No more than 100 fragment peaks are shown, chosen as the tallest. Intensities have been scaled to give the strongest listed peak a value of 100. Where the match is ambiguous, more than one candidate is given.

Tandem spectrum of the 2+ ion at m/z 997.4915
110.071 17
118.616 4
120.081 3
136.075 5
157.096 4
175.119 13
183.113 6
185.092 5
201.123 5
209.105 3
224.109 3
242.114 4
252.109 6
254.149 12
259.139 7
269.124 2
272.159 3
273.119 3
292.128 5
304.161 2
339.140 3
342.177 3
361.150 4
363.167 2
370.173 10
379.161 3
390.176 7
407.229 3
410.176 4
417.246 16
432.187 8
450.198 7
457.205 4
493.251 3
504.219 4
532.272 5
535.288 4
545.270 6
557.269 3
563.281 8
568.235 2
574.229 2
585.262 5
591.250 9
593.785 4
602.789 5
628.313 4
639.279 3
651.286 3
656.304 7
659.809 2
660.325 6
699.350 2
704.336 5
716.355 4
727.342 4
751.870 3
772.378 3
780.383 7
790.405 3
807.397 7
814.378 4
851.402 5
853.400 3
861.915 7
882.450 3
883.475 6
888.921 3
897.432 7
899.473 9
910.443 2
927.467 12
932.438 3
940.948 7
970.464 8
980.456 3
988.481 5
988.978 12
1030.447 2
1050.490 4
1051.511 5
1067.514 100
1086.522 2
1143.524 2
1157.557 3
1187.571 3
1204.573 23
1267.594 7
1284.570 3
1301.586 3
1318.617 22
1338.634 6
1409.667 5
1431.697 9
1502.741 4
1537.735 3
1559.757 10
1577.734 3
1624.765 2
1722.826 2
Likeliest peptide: ISAYGALNHPYFQDLER
Estimated confidence: high, 99%
Other contenders: n/a
Mods: none; Calculated mass: 1992.9694 Da; Matched intensity: 66%; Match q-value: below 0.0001; Measured neutral mass: 1992.968 Da; Order not shown by the fragments: none
Ion assignments: 175.12 [y1 +R] | 304.16 [y2 +E] | 417.25 [y3 +L] | 532.27 [y4 +D] | 660.33 [y5 +Q] | 807.40 [y6 +F] | 970.46 [y7 +Y] | 1067.51 [y8 +P] | 1204.57 [y9 +H] | 602.79 [y9++] | 1318.62 [y10 +N] | 659.81 [y10++] | 1431.70 [y11 +L] | 716.36 [y11++] | 1502.74 [y12 +A] | 751.87 [y12++] | 1559.76 [y13 +G] | 780.38 [y13++] | 1722.83 [y14 +Y] | 861.92 [y14++] | 897.43 [y15++ +A] | 940.95 [y16++ +S] | 201.12 [b2 +IS] | 272.16 [b3 +A] | 563.28 [b6 +YGA] | 790.41 [b8 +LN] | 927.47 [b9 +H] | 1577.73 [b14] | 910.44 [b16++ +LE] | 1050.49 [y8-NH3] | 593.79 [y9-H2O++] | 1301.59 [y10-NH3] | 853.40 [y14-NH3++] | 888.92 [y15-NH3++] | 932.44 [y16-NH3++] | 183.11 [b2-H2O] | 254.15 [b3-H2O] | 545.27 [b6-H2O] | 535.29 [a6] | 899.47 [a9] | 988.48 [p-H2O++] | 988.98 [p-NH3++] | 252.11 [int. NH] | 292.13 [int. AYG] | 363.17 [int. AYGA] | 379.16 [int. SAYG] | 110.07 [Imm-H] | 120.08 [Imm-F] | 136.08 [Imm-Y]

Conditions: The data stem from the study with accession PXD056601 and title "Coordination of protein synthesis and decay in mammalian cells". This sample is of Mus musculus origin. Enzymatic digestion was performed using trypsin. Instrument = Orbitrap Exploris 480; fragmentation = HCD.